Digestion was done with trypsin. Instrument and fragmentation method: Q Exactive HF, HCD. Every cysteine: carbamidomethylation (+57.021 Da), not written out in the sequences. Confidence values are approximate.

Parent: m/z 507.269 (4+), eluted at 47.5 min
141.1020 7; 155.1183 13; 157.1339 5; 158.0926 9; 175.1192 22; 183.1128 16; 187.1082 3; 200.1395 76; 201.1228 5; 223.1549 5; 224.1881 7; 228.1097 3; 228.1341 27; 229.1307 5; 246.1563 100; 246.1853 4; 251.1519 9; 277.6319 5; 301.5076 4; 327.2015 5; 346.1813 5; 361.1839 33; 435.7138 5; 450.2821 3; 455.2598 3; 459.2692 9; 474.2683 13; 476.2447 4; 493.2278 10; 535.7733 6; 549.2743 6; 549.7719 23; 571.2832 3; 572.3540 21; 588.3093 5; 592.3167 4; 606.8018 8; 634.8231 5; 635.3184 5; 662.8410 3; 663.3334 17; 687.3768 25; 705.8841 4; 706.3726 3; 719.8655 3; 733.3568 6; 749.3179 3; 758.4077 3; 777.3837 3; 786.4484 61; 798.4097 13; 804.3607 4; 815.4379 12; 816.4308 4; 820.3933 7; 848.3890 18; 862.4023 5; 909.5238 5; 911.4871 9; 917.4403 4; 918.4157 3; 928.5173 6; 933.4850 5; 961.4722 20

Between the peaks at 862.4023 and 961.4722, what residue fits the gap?
Gap 99.0699: valine (V), residue mass 99.0684.

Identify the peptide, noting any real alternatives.
* IDDRFNTVHLGGLNLDAR (confidence 99%)

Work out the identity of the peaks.
158.0926 [y1-17] | 175.1192 [y1] | 200.1395 [LN-28 internal] | 201.1228 [a2] | 223.1549 [HL-28 internal] | 228.1341 [LN internal] | 229.1307 [y2-17] | 246.1563 [y2] | 251.1519 [HL internal] | 361.1839 [y3] | 474.2683 [y4] | 549.7719 [b9^2+] | 571.2832 [y5-17] | 588.3093 [y5] | 634.8231 [b11^2+] | 663.3334 [b12^2+] | 758.4077 [y7] | 798.4097 [y8-17] | 815.4379 [y8] | 862.4023 [b7] | 911.4871 [y9-17] | 928.5173 [y9] | 933.4850 [a8] | 961.4722 [b8]

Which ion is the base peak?
The signal at m/z 246.1563 is annotated y2: the last 2 residues (AR), charge 1+.

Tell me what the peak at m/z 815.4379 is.
m/z 815.4379: y8, the last 8 residues (GGLNLDAR), charge 1+.